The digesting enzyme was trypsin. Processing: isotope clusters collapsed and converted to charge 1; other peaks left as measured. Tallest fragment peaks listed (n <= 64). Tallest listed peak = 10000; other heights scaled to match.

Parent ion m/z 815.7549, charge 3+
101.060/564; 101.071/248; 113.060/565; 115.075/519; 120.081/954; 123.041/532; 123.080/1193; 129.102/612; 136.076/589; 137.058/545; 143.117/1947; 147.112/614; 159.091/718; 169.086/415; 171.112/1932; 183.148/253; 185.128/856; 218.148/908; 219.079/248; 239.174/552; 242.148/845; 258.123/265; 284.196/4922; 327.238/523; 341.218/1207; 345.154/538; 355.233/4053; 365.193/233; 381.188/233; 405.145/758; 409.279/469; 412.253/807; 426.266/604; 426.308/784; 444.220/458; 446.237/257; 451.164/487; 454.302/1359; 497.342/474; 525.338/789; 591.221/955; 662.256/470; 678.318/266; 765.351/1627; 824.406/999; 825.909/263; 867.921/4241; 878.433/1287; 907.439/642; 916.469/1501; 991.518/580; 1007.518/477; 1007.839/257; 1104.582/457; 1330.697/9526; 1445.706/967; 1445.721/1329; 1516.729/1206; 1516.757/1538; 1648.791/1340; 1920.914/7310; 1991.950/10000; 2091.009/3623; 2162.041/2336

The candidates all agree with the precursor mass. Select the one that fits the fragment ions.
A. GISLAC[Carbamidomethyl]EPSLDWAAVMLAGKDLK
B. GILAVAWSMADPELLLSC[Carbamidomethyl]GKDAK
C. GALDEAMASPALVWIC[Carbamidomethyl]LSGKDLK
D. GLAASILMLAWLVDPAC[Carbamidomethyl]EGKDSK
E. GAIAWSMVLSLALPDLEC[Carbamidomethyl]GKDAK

B, peptide GILAVAWSMADPELLLSC[Carbamidomethyl]GKDAK. b and y ion matches: 2 for A, 20 for B, 2 for C, 3 for D and 5 for E.

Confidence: 99%
Assigned peaks: y1-H2O = 129.102, a2 = 143.117, y1 = 147.112, immonium W = 159.091, b2 = 171.112, internal-LA = 185.128, y2 = 218.148, internal-SM = 219.079, internal-AVA = 242.148, internal-AW = 258.123, b3 = 284.196, a4 = 327.238, internal-AWS = 345.154, b4 = 355.233, internal-SMAD = 405.145, a5 = 426.308, internal-VAWS = 444.220, b5 = 454.302, a6 = 497.342, b6 = 525.338, y6 = 678.318, y7 = 765.351, y15²⁺ = 824.406, y16²⁺ = 867.921, y8 = 878.433, y9 = 991.518, y12 = 1330.697, y13 = 1445.721, y14 = 1516.757, y17 = 1920.914, y18 = 1991.950, y19 = 2091.009, y20 = 2162.041